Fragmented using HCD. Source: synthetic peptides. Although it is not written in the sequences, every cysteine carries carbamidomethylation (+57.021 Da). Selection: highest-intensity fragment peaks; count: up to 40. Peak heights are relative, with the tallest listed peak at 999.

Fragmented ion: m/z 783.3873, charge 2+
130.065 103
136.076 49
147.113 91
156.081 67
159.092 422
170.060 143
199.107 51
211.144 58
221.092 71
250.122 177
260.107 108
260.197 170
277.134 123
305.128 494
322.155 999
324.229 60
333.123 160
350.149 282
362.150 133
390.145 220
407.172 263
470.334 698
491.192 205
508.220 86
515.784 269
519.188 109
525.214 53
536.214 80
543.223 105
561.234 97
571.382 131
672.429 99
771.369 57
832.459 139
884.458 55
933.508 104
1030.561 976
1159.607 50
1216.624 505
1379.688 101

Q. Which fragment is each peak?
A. imm(Y) (136.076), y1 (147.113), imm(W) (159.092), internal PT (199.107), internal PI (211.144), internal YG (221.092), y2 (260.197), a2 (322.155), internal PIL (324.229), b2 (350.149), b3 (407.172), y4 (470.334), a4 (508.220), y9^2+ (515.784), b4 (536.214), internal PTCTT (561.234), y5 (571.382), y6 (672.429), y7 (832.459), y8 (933.508), y9 (1030.561), y10 (1159.607), y11 (1216.624), y12 (1379.688)

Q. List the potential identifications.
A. WYGEPTCTTPILK (almost certain, 99%)

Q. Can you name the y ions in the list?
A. y1, y2, y4, y5, y6, y7, y8, y9, y10, y11 and y12.